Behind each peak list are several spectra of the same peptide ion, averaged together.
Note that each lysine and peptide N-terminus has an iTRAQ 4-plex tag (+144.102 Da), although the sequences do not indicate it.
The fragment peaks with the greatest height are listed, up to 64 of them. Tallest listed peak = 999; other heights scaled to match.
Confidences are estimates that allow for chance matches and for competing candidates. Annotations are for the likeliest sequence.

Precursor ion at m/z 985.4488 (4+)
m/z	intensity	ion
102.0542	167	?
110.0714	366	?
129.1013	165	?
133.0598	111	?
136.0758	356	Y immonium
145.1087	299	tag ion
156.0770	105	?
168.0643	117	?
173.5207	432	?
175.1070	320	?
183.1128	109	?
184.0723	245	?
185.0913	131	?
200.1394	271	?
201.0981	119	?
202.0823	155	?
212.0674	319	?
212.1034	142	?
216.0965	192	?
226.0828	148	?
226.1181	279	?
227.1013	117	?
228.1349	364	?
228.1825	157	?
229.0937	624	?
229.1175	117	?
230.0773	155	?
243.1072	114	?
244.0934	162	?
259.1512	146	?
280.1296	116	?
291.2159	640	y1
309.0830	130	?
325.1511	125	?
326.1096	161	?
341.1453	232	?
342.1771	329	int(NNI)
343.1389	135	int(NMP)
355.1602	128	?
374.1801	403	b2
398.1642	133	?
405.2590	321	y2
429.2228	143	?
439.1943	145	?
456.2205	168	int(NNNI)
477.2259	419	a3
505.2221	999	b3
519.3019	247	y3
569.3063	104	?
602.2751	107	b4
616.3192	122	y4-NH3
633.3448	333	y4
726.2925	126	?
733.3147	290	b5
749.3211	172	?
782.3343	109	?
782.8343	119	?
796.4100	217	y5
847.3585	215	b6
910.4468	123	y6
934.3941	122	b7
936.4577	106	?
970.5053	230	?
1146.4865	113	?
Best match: DNMPMNSSSNNNININNINVNNNNNNNYNNNK (high, 90%)
Modified residues: only the fixed ones; Calculated mass: 3937.7660 Da; Intensity explained: 41%

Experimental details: Sample origin: Plasmodium falciparum. The peptide ions were fragmented by HCD.